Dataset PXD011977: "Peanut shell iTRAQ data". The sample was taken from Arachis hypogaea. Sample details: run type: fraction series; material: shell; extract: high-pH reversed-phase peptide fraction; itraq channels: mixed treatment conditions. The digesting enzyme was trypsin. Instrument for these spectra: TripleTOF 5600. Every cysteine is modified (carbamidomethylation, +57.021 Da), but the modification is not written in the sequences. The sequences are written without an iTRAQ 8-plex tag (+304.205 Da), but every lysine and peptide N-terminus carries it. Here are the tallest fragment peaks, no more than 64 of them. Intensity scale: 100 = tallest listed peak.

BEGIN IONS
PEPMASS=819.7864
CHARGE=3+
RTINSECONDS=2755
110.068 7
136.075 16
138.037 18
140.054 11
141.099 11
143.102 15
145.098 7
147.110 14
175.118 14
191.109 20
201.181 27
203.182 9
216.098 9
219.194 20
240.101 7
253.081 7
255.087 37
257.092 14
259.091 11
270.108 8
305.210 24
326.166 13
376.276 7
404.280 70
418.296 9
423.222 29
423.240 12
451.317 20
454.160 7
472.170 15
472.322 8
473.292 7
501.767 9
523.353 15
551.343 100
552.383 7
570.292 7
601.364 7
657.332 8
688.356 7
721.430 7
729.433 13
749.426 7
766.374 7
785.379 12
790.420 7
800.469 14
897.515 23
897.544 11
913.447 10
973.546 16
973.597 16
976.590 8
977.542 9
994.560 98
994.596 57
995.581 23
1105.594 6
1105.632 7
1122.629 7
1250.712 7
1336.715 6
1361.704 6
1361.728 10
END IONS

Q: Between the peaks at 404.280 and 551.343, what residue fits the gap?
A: A residue mass of 147.068, that of phenylalanine (F), matches the observed gap of 147.063.

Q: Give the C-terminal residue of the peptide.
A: That is arginine (R).

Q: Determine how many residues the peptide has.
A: Its length is 19 residues.

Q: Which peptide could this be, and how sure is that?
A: VFPPLDFSQQPPAQELIAR (99%)

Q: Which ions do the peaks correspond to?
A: y1 at 175.118, whole tag at 305.210, b1 at 404.280, int(PPLD) at 423.222, y4 at 472.322, a2 at 523.353, b2 at 551.343, int(PPLDF) at 570.292, y5 at 601.364, y6 at 729.433, y7 at 800.469, y8 at 897.515, y9-NH3 at 977.542, y9 at 994.560, y10-NH3 at 1105.594, y10 at 1122.629

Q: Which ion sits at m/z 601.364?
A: The peak at m/z 601.364 is y5: the last 5 residues (ELIAR), charge 1+.

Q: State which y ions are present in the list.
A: y1, y4, y5, y6, y7, y8, y9 and y10.

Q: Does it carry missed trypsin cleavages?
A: Missed cleavages: none.